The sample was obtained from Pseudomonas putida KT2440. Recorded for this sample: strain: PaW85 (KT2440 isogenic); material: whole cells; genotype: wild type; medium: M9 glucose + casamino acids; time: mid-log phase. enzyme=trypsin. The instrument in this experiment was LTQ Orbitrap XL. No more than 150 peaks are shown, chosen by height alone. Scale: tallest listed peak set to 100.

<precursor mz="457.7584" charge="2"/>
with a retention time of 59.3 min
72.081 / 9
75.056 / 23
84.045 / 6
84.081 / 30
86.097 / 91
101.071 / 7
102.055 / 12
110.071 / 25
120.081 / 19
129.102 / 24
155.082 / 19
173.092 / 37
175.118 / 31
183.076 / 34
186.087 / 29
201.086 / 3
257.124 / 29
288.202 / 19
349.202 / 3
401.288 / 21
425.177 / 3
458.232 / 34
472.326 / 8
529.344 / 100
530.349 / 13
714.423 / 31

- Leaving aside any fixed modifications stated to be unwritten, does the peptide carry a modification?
  No reportable modification.

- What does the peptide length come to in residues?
  9 residues in total.

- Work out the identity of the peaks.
  175.12 [y1]; 288.20 [y2]; 401.29 [y3]; 472.33 [y4]; 529.34 [y5]; 714.42 [y7]; 201.09 [b2]; 349.20 [y7-NH3++]; 183.08 [b2-H2O]; 425.18 [b5-H2O]; 102.06 [a1]; 173.09 [a2]; 186.09 [int GQ]; 257.12 [int AGQ]; 84.05 [immonium E-H2O]; 86.10 [immonium L/I]; 101.07 [immonium Q]; 530.35 [y5 isotope]

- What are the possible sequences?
  EAGQGALLR (prob. 90%)

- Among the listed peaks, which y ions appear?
  y1, y2, y3, y4, y5 and y7.

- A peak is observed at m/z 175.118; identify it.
  The signal at m/z 175.118 corresponds to y1, namely the last residue (R), charge 1+.